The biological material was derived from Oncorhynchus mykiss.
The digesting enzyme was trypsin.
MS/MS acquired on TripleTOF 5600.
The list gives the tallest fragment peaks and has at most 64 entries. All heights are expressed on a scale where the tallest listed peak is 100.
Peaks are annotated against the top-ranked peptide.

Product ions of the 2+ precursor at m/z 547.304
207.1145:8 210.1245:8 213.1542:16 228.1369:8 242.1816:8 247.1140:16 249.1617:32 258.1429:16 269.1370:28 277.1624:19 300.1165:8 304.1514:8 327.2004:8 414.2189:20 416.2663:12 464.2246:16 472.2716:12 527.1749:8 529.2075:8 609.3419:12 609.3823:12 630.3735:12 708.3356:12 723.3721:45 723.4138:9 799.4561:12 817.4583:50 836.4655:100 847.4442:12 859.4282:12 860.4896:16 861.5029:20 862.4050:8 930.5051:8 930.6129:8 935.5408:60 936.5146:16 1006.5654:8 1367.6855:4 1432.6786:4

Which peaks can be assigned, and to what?
609.34 y4; 723.37 y5 +N; 836.47 y6 +I; 935.54 y7 +V; 1006.57 y8 +A; 258.14 b3 +SAV; 327.20 int. VIN

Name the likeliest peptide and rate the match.
SAVINWYLK (confident, 99%)

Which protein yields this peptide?
DNA replication licensing factor MCM6 (GSONMT00008031001, A0A060XLH4), residues 669 to 677 (shared; other genes: 2).

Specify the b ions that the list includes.
b3.

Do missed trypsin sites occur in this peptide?
No.

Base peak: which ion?
The peak at m/z 836.4655 is the ion y6, which here means the last 6 residues (INWYLK), charge 1+.